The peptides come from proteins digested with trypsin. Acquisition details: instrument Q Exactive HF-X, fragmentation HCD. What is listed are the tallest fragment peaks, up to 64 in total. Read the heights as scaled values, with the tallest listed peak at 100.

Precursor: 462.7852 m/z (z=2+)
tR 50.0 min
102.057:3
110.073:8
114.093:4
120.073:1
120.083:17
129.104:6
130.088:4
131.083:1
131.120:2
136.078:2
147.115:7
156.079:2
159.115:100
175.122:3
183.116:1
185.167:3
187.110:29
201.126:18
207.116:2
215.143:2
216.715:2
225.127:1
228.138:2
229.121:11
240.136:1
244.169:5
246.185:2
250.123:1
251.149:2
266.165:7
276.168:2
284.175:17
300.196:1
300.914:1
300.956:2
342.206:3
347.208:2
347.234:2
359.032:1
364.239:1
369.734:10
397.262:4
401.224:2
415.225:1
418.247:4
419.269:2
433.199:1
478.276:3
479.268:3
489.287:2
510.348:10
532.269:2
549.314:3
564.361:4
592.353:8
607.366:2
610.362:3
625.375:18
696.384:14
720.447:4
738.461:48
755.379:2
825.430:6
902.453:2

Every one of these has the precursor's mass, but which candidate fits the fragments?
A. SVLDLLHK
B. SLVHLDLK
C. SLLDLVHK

Candidate A.

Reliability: 99%
Marked peaks: 110.07 immonium H | 129.10 y1-H2O+ | 130.09 y1-NH3+ | 147.12 y1+ | 159.12 a2+ | 187.11 b2+ | 201.13 int. LD-CO | 229.12 int. LD | 266.17 y2-H2O+ | 284.18 y2+ | 300.20 b3+ | 342.21 int. LDL | 364.24 int. LLH | 369.73 y6++ | 397.26 y3+ | 415.23 b4+ | 419.27 y7++ | 479.27 int. DLLH | 510.35 y4+ | 607.37 y5-H2O+ | 625.38 y5+ | 720.45 y6-H2O+ | 738.46 y6+